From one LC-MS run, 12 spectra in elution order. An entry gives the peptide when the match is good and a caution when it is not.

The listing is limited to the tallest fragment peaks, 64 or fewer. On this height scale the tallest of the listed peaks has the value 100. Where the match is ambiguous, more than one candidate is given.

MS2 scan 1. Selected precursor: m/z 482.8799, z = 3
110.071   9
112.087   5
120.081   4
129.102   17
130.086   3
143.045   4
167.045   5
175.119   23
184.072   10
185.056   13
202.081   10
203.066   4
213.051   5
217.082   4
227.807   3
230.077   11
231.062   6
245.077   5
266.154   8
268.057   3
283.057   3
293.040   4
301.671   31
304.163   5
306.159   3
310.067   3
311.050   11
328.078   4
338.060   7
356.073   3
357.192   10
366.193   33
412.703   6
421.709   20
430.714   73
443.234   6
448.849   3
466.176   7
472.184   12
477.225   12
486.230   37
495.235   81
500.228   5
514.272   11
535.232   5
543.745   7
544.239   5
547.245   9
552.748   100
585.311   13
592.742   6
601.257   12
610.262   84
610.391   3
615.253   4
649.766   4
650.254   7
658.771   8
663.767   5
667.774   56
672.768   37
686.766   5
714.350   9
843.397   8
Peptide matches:
#1 DEHQDFKDEQR, probability 90%
Formula: C59H87N19O24; Share of listed intensity explained: 6%; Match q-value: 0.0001; Order not fixed by the main ion series: D1-E2, H3-K7, D8-Q10
Assignments: 175.119 = y1 | 547.245 = y4 | 110.071 = Imm-H | 112.087 = Imm-R-17 | 245.077 = b2 | 217.082 = a2 | 120.081 = Imm-F

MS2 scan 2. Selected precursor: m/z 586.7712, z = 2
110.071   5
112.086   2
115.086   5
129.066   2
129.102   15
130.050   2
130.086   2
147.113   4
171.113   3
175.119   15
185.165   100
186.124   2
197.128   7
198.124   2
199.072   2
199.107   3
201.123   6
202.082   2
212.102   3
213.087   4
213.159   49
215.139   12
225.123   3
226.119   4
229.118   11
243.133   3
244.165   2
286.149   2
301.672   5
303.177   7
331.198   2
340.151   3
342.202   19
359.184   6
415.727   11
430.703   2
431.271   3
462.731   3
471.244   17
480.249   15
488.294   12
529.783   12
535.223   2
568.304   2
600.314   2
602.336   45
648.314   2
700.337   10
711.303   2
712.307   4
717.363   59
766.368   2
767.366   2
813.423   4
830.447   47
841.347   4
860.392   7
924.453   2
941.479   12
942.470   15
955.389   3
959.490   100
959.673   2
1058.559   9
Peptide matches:
#1 TPNPDINC[Carbamidomethyl]NK, probability 90%
Formula: C47H77N15O18S; Share of listed intensity explained: 5%; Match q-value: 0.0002; Order not fixed by the main ion series: T1-P2, P4-D5, N7-N9
Assignments: 129.102 = y1-18 | 860.392 = y7 | 147.113 = y1 | 199.107 = b2 | 171.113 = a2 | 130.086 = y1-17 | 648.314 = y5 | 535.223 = y4 | 430.703 = y7^2
Likely interfering peptide: LVEIDNGKQR/2 at m/z 586.32, with 175.119 = y1 | 213.159 = b2 | 303.177 = y2 | 342.202 = b3 | 431.271 = y3 | 488.294 = y4 | 602.336 = y5 | 717.363 = y6 | 830.447 = y7 | 959.490 = y8 | 1058.559 = y9

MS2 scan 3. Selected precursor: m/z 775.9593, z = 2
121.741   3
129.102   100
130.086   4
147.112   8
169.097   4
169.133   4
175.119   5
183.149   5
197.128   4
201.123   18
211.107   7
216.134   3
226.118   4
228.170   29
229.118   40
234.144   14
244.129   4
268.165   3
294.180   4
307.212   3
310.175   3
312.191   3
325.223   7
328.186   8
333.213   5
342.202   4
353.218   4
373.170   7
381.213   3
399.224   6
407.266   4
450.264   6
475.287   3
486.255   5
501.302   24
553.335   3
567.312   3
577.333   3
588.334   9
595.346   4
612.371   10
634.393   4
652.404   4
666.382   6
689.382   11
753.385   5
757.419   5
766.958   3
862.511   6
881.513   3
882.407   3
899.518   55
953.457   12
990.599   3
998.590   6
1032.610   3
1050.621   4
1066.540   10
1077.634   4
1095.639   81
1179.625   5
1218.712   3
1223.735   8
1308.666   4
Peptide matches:
#1 EVVKPVPITSPAVSK, probability 99%
Formula: C71H123N17O21; Share of listed intensity explained: 82%; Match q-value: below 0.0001; Order not fixed by the main ion series: E1-V2, P7-I8, P11-A12
Assignments: 129.102 = y1-18 | 1095.639 = y11 | 899.518 = y9 | 229.118 = b2 | 228.170 = internal-VK | 501.302 = y5 | 201.123 = a2 | 234.144 = y2 | 689.382 = y7 | 612.371 = y12^2 | 588.334 = y6 | 1223.735 = y12 | 147.112 = y1 | 328.186 = b3 | 211.107 = b2-18 | 325.223 = internal-VKP | 399.224 = internal-PITS | 998.590 = y10 | 450.264 = y9^2 | 333.213 = y3 | 652.404 = b6 | 169.133 = internal-PV-28 | 197.128 = internal-PV | 169.097 = internal-PA | 634.393 = b6-18 | 1050.621 = b10 | 595.346 = internal-PVPITS | 130.086 = y1-17 | 1077.634 = y11-18 | 294.180 = internal-PVP | 407.266 = internal-PVPI | 310.175 = b3-18 | 766.958 = precursor-18^2 | 553.335 = b5 | 567.312 = internal-PITSPA | 1032.610 = b10-18 | 268.165 = internal-PAV | 312.191 = internal-PIT | 216.134 = y2-18 | 881.513 = y9-18 | 1218.712 = b12

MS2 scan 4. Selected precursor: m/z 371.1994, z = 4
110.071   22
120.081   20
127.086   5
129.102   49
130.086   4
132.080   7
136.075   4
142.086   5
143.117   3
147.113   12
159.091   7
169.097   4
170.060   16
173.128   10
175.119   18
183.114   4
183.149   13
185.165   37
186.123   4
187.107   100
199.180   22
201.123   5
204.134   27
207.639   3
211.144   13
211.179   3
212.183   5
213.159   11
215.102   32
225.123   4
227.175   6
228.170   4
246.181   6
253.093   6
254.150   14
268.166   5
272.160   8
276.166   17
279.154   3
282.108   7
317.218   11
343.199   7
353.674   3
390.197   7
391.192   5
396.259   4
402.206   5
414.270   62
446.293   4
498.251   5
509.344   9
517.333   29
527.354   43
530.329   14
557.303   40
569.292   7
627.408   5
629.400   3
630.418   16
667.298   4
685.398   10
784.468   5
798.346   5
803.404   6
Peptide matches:
#1 LSLHDIPHAHWR, probability 90%
Formula: C68H100N22O16; Share of listed intensity explained: 12%; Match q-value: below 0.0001; Order not fixed by the main ion series: L1-S2, H4-I6, H10-W11
Assignments: 110.071 = Imm-H | 175.119 = y1 | 173.128 = a2 | 569.292 = y4 | 390.197 = y9^3 | 159.091 = Imm-W | 803.404 = y6 | 201.123 = b2 | 402.206 = y6^2 | 498.251 = y3 | 183.114 = b2-18 | 353.674 = y5^2

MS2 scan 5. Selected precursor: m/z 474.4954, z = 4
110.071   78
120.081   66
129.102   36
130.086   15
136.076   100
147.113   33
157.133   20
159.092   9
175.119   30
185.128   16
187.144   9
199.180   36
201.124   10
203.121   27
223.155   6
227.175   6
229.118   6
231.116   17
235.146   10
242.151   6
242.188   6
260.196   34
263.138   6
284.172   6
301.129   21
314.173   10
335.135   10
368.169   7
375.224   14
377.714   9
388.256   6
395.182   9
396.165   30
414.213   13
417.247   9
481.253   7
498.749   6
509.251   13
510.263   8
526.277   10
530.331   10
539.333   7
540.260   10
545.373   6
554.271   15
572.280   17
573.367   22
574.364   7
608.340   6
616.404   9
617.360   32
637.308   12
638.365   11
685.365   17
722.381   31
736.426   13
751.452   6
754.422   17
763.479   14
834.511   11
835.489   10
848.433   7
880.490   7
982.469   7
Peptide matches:
#1 QFHIQLNEMHSLLER, probability 90%
Formula: C83H131N25O24S; Share of listed intensity explained: 31%; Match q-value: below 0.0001; Order not fixed by the main ion series: Q1-I4, Q5-M9, L13-E14
Assignments: 110.071 = Imm-H | 120.081 = Imm-F | 617.360 = y5 | 396.165 = b3-17 | 175.119 = y1 | 754.422 = y6 | 509.251 = b4-17 | 637.308 = b5-17 | 530.331 = y4 | 526.277 = b4 | 395.182 = b3-18 | 377.714 = y6^2 | 417.247 = y3 | 498.749 = y8-18^2
Likely interfering peptide: YHISALYVVDLK/3 at m/z 474.26, with 147.113 = y1 | 260.196 = y2 | 301.129 = b2 | 375.224 = y3 | 414.213 = b3 | 572.280 = b5 | 685.365 = b6 | 736.426 = y6 | 848.433 = b7

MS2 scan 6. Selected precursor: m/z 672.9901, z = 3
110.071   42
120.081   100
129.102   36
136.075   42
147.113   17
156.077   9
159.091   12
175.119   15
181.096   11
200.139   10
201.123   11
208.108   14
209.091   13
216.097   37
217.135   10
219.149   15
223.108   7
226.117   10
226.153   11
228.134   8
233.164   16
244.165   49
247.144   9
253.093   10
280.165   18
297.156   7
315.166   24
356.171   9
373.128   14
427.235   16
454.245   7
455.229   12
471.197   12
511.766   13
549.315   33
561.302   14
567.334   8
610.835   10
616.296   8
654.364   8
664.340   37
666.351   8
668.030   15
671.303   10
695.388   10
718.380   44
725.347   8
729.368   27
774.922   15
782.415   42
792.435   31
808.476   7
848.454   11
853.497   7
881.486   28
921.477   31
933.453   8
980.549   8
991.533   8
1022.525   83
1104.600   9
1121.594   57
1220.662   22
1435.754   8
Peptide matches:
#1 YSNIMISQFGFPYANHK, probability 60%
Assignments: 120.081 = Imm-F | 136.075 = Imm-Y | 110.071 = Imm-H | 129.102 = y1-18 | 729.368 = y6 | 147.113 = y1 | 933.453 = y8 | 223.108 = a2

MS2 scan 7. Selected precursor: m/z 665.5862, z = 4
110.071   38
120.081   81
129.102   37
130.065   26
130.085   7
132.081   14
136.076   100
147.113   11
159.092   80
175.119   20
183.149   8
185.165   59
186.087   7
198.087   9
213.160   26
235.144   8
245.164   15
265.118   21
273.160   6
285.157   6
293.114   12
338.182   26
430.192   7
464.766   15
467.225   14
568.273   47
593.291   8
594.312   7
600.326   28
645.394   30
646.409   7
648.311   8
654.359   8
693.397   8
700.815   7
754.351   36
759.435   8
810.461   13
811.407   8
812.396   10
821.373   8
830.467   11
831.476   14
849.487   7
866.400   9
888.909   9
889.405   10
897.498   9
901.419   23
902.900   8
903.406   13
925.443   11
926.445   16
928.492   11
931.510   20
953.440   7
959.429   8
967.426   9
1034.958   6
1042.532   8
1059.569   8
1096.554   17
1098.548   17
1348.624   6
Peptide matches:
#1 DDKASYVAWGHSTVVDPWGQVLTK, probability 60%
Assignments: 136.076 = Imm-Y | 159.092 = Imm-W | 110.071 = Imm-H | 129.102 = y1-18 | 645.394 = y6 | 464.766 = y8^2 | 831.476 = y7 | 147.113 = y1 | 866.400 = b16^2 | 130.085 = y1-17 | 430.192 = b4 | 700.815 = b13-18^2 | 285.157 = internal-GQV

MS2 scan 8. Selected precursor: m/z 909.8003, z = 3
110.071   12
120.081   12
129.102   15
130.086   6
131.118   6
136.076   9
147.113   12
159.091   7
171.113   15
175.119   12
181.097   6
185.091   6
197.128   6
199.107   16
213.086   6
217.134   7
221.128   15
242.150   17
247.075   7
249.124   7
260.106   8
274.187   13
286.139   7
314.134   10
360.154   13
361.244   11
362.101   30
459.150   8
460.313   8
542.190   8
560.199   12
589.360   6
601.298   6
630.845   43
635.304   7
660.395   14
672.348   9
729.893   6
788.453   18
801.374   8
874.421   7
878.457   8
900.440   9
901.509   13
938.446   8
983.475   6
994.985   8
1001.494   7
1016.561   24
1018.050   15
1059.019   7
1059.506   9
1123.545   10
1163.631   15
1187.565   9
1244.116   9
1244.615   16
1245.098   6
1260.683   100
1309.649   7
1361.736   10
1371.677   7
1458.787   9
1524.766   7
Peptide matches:
#1 TFNC[Carbamidomethyl]GIGAALVVSKDQAEQVLHDVR, probability 90%
Formula: C117H191N35O38S; Share of listed intensity explained: 13%; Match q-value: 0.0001; Order not fixed by the main ion series: T1-F2, N3-I6, G7-V12, S13-K14, D15-D23
Assignments: 221.128 = a2 | 1018.050 = y19^2 | 274.187 = y2 | 175.119 = y1 | 110.071 = Imm-H | 120.081 = Imm-F | 249.124 = b2 | 1524.766 = y13 | 1309.649 = y11
Likely interfering peptide: MDDPTPFDIQAEVTLK/2 at m/z 910.44, with 147.113 = y1 | 247.075 = b2 | 361.244 = y3 | 362.101 = b3 | 460.313 = y4 | 560.199 = b5 | 660.395 = y6 | 788.453 = y7 | 1016.561 = y9 | 1163.631 = y10 | 1260.683 = y11 | 1361.736 = y12 | 1458.787 = y13

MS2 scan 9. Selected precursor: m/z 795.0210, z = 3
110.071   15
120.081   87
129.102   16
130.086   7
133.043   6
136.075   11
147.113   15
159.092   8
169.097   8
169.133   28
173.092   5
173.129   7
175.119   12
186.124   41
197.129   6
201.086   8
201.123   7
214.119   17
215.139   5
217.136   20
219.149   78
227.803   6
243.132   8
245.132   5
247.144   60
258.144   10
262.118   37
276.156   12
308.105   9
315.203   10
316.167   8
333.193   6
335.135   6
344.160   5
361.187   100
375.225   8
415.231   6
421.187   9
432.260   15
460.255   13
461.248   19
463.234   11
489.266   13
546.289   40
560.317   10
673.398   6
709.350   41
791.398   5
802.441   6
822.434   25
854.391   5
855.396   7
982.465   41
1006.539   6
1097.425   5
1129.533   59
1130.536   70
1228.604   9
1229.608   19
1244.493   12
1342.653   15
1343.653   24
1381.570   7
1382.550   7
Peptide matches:
#1 LMTSLDVLEHFEENC[Carbamidomethyl]C[Carbamidomethyl]VMR, probability 90%
Formula: C99H159N27O33S4; Share of listed intensity explained: 17%; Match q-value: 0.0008; Order not fixed by the main ion series: L1-M2, T3-L5, D6-E9, E12-M18
Assignments: 120.081 = Imm-F | 546.289 = b5 | 217.136 = a2 | 110.071 = Imm-H | 1244.493 = y9 | 175.119 = y1 | 1381.570 = y10 | 133.043 = Imm-C(cam) | 1097.425 = y8 | 245.132 = b2
Likely interfering peptide: VFNVFC[Carbamidomethyl]LYGNVEK/2 at m/z 794.89, with 147.113 = y1 | 247.144 = b2 | 276.156 = y2 | 361.187 = b3 | 375.225 = y3 | 460.255 = b4 | 489.266 = y4 | 709.350 = y6 | 822.434 = y7 | 982.465 = y8 | 1129.533 = y9 | 1228.604 = y10 | 1342.653 = y11

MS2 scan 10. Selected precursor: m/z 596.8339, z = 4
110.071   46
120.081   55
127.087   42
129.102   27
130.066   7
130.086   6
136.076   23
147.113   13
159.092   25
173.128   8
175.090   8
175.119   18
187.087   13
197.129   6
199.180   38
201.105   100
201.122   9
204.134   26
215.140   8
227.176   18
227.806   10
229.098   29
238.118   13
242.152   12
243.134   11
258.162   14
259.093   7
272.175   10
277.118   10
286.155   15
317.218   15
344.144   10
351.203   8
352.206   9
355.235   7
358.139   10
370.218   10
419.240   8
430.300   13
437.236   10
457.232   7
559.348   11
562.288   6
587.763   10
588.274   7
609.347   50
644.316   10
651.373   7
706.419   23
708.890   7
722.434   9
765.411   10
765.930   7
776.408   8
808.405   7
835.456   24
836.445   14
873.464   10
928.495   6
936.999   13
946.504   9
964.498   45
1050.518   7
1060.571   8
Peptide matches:
#1 VWLIDDILDKINSHLPSHIR, probability 90%
Formula: C109H174N30O30; Share of listed intensity explained: 23%; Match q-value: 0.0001; Order not fixed by the main ion series: V1-W2, L3-L8, K10-I11, S13-H14, S17-I19
Assignments: 609.347 = y5 | 110.071 = Imm-H | 159.092 = Imm-W | 175.119 = y1 | 286.155 = b2 | 258.162 = a2 | 936.999 = b16^2 | 344.144 = internal-IDD | 946.504 = y8 | 722.434 = y6 | 1060.571 = y9 | 457.232 = internal-LIDD | 708.890 = y12^2 | 651.373 = y11^2 | 928.495 = y8-18

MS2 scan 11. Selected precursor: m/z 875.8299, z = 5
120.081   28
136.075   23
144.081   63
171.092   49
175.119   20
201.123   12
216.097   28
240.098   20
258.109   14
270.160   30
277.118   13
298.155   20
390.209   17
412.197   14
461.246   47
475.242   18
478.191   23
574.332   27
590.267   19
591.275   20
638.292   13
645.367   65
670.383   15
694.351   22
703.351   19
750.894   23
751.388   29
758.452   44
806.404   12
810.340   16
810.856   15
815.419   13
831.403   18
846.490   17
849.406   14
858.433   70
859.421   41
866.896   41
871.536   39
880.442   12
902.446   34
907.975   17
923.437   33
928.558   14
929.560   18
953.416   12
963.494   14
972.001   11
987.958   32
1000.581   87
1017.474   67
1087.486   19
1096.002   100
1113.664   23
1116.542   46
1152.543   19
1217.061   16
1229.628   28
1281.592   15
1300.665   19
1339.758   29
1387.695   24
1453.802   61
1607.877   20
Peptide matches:
#1 FEESKEVAETSMHNLLETDIEQVSQLSALVDAQLDYHR, probability 99%
Formula: C188H296N50O68S; Share of listed intensity explained: 50%; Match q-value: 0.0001; Order not fixed by the main ion series: F1-E2, E3-V7, A8-L15, T18-D19, S24-Q25, Y36-H37
Assignments: 1096.002 = b19^2 | 858.433 = y15^2 | 1017.474 = y8 | 1116.542 = y9 | 866.896 = b15^2 | 902.446 = y7 | 923.437 = b16^2 | 987.958 = b17^2 | 120.081 = Imm-F | 216.097 = internal-SQ | 1229.628 = y10 | 1387.695 = y12 | 136.075 = Imm-Y | 750.894 = y13^2 | 694.351 = y12^2 | 175.119 = y1 | 240.098 = internal-EQ-18 | 1300.665 = y11 | 703.351 = y5 | 1087.486 = b19-17^2 | 1152.543 = b20^2 | 590.267 = y4 | 475.242 = y3 | 831.403 = y6 | 907.975 = y16^2 | 1217.061 = b21^2 | 849.406 = b7 | 963.494 = y17-17^2 | 258.109 = internal-EQ | 277.118 = b2 | 806.404 = y14-17^2 | 201.123 = internal-LS | 972.001 = y17^2

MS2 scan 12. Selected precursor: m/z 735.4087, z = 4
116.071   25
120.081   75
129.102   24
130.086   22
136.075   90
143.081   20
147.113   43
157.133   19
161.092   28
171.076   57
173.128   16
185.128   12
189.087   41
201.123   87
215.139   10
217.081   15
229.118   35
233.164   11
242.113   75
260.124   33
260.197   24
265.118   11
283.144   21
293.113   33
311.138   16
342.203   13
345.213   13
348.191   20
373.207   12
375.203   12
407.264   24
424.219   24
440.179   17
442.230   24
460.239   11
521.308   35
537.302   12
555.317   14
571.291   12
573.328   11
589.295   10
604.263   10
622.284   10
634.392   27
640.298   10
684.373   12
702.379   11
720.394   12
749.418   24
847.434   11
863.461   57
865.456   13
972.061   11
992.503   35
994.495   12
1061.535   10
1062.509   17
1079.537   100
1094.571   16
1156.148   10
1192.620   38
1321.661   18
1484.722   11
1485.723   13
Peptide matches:
#1 DILAQSPAAEPLKNIGILFEEAEKLTK, probability 90%
Formula: C133H220N32O42; Share of listed intensity explained: 23%; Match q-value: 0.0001; Order not fixed by the main ion series: D1-I2, A4-S6, P7-E10, P11-L18, F19-E21, A22-T26
Assignments: 201.123 = a2 | 120.081 = Imm-F | 147.113 = y1 | 229.118 = b2 | 116.071 = y2-17^2 | 129.102 = y1-18 | 130.086 = y1-17 | 1094.571 = y9 | 342.203 = b3 | 345.213 = y6^2 | 972.061 = y17^2 | 1156.148 = y21^2
Likely interfering peptide: STAISLFYELSENDLNFIK/3 at m/z 735.37, with 189.087 = b2 | 260.124 = b3 | 260.197 = y2 | 373.207 = b4 | 407.264 = y3 | 460.239 = b5 | 521.308 = y4 | 634.392 = y5 | 720.394 = b7 | 749.418 = y6 | 863.461 = y7 | 992.503 = y8 | 1079.537 = y9 | 1192.620 = y10 | 1321.661 = y11 | 1484.722 = y12

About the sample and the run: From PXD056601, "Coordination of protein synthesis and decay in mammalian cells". The sample was prepared from Mus musculus. Protein digestion was performed with trypsin. Setup: Orbitrap Exploris 480, HCD.